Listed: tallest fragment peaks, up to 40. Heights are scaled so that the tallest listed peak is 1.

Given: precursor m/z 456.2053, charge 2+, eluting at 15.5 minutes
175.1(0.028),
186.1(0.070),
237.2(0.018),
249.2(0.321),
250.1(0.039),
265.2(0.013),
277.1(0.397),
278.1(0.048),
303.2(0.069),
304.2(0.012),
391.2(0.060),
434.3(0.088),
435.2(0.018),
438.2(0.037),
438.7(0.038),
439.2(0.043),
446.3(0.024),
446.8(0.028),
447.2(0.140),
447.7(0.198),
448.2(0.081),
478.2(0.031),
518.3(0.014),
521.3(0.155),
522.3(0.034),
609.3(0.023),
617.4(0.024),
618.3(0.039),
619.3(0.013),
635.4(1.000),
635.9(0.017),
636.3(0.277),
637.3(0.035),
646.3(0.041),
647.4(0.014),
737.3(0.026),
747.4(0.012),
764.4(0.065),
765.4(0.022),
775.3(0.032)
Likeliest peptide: FENSMQR (confidence 99%)
Mods: none | Elemental formula: C37H58N12O13S | Error: -0.7 ppm | Explained intensity: 70% | Source protein: Glutamine synthetase (Blon_1893, B7GTQ8) | Location: 145-151 | Protein's organism: Bifidobacterium longum | Precursor neutral mass: 910.396 Da | Stretches of unproven order: none
Labelled peaks: 175.1 (y1); 249.2 (a2); 277.1 (b2); 303.2 (y2); 391.2 (b3); 434.3 (y3); 435.2 (y3 isotope); 447.2 (precursor-H2O^2); 478.2 (b4); 521.3 (y4); 522.3 (y4 isotope); 609.3 (b5); 617.4 (y5-H2O); 618.3 (y5-NH3); 619.3 (y5-NH3 isotope); 635.4 (y5); 737.3 (b6); 764.4 (y6); 765.4 (y6 isotope)

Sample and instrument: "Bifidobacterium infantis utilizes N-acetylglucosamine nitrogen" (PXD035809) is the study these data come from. The study covers Bifidobacterium longum subsp. infantis and Bifidobacterium longum subsp. infantis ATCC 15697 = JCM 1222 = DSM 20088. Recorded for this sample: strain: ATCC 15697 (UMA 272); material: cells; medium: modified MRS with L-cysteine 0.03% only; time: mid-exponential phase. Proteins were proteolysed with trypsin. Measurements were performed with Orbitrap Fusion as the instrument. Fragments were measured at unit resolution, so match them within 0.5 m/z.